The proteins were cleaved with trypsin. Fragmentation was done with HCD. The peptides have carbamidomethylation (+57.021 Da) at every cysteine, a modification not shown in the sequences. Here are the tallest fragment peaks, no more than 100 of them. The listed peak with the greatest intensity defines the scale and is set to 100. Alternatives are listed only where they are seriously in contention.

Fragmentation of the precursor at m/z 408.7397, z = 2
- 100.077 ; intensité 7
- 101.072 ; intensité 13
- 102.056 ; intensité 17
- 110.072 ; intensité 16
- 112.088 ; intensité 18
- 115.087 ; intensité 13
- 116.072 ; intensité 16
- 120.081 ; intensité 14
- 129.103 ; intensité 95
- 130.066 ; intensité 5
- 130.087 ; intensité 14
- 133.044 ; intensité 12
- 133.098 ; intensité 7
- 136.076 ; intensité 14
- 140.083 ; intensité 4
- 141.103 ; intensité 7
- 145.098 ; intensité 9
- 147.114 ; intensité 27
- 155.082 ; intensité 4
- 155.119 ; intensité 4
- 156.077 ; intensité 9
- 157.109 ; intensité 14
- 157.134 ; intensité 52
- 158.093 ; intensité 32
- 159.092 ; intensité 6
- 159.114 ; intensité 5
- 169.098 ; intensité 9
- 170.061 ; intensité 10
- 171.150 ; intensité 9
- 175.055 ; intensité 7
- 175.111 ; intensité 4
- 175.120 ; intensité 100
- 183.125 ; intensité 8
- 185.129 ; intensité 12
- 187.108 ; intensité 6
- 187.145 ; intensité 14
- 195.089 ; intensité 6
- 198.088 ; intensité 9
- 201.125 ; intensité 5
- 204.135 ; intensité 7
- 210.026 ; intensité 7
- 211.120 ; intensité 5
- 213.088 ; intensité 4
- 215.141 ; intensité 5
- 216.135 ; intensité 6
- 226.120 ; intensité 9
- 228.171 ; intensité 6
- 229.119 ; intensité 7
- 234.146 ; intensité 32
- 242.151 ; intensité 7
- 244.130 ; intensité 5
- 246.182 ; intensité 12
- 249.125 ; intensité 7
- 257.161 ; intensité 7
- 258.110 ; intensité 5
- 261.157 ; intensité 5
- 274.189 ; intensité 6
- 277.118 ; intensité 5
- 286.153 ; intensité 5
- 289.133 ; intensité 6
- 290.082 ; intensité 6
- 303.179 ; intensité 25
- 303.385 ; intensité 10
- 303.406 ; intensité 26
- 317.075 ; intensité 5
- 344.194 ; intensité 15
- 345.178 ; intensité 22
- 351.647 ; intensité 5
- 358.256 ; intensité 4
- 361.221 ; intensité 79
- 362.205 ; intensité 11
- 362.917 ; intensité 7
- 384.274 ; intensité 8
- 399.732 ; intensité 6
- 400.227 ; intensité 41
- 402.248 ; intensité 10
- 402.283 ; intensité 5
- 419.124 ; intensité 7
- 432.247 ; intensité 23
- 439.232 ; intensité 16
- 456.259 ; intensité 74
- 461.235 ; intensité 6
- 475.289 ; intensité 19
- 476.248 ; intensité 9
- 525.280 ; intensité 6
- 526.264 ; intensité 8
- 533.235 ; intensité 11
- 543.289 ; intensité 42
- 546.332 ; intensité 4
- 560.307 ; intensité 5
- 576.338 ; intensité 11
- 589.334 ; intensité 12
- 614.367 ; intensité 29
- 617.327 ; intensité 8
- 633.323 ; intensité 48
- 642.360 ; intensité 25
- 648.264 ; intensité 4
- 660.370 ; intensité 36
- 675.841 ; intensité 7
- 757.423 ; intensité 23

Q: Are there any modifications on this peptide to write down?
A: No modifications to list.

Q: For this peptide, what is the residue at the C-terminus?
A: R, arginine.

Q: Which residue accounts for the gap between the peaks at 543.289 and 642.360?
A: Here the gap is 99.071, a match for valine (V) with its residue mass of 99.068.

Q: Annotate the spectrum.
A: 112.09 is imm R-NH3, 157.11 is y1-H2O+, 158.09 is y1-NH3+, 175.12 is y1+, 211.12 is b2-NH3+, 257.16 is y2-NH3+, 274.19 is y2+, 344.19 is y3-NH3+, 361.22 is y3+, 399.73 is precursor-H2O++, 400.23 is precursor-NH3++, 439.23 is b4-NH3+, 456.26 is b4+, 476.25 is y4+, 525.28 is b5-H2O+, 526.26 is b5-NH3+, 543.29 is b5+, 589.33 is y5+, 614.37 is a6+, 642.36 is b6+, 660.37 is y6+

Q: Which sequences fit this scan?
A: RAIDSVR
Confidence in the match: 0.99
Lower-ranked matches: n/a

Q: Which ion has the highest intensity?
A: m/z 175.120 corresponds to y1+, i.e. the last residue (R), charge 1+.

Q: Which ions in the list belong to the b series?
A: b4, b5 and b6.